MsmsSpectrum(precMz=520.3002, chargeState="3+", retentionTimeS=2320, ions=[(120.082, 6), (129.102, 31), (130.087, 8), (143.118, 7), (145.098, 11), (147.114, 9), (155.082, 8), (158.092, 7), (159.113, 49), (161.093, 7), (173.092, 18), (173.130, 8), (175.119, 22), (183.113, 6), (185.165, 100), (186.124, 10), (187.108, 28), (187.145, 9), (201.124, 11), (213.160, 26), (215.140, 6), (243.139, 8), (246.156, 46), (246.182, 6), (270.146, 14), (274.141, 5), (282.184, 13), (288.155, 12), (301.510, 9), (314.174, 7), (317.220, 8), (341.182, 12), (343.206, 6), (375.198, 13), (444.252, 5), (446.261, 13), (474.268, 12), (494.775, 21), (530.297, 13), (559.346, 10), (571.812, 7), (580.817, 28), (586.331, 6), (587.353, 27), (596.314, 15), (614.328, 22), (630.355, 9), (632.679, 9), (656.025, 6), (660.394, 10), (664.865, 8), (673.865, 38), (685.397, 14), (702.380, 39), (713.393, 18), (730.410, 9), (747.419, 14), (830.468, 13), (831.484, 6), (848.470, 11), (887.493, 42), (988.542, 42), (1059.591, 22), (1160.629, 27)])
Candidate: VLSVTATGKDLVEAR - confident, 99%
Modified residues: none | Formula: C67H119N19O23 | Theoretical neutral mass: 1557.8726 Da | Mass error: +3.9 ppm | Share of listed intensity explained: 72% | Bond coverage: 14 of 14 | Source protein: Phosphoribosylamine--glycine ligase (purD, A0ABY6IAW5) | Location: 374-388 | Precursor neutral mass: 1557.879 Da | Order not shown by the fragments: none
Peak identities:
mz,ion
175.119,y1
246.156,y2
375.198,y3
474.268,y4
587.353,y5
702.380,y6
830.468,y7
887.493,y8
444.252,y8^2
988.542,y9
494.775,y9^2
1059.591,y10
530.297,y10^2
1160.629,y11
580.817,y11^2
630.355,y12^2
673.865,y13^2
730.410,y14^2
213.160,b2
158.092,y1-17
571.812,y11-18^2
664.865,y13-18^2
282.184,b3-18
185.165,a2
145.098,internal TA-28
155.082,internal TA-18
159.113,internal SV-28
173.092,internal TA
173.130,internal LS-28
183.113,internal LS-18
186.124,internal GK
187.108,internal SV
201.124,internal LS
270.146,internal SVT-18
274.141,internal TAT
288.155,internal SVT

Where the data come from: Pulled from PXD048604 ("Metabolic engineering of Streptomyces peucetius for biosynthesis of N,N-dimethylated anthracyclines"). The specimen is from Streptomyces peucetius subsp. caesius. The digest was prepared with trypsin. MS/MS on Q Exactive HF, fragmentation by HCD.